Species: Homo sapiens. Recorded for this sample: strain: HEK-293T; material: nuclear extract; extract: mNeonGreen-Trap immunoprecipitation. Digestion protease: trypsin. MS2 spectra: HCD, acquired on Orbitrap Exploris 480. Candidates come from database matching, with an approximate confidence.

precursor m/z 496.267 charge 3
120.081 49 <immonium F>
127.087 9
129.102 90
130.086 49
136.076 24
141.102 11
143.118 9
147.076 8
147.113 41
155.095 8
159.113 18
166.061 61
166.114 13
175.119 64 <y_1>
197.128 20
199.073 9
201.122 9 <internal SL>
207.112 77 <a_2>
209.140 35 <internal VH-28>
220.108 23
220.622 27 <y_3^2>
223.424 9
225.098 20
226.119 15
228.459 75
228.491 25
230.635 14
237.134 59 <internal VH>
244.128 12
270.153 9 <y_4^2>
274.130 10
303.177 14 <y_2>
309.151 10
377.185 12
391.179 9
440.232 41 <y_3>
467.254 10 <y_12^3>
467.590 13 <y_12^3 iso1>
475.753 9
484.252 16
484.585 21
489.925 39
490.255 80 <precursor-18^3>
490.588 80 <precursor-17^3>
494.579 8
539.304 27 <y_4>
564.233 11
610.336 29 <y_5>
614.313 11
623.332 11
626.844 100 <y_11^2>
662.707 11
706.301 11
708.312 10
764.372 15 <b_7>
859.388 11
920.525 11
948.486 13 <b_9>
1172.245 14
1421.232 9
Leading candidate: SFTQRGSLAVHQR
Confidence: confident
PTMs: none
Elemental formula: C63H103N23O19
Calculated mass: 1485.7801 Da
Bond coverage: 8 of 12
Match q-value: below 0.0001
Precursor neutral mass: 1485.779 Da
Order not fixed by the main ion series: T3-S7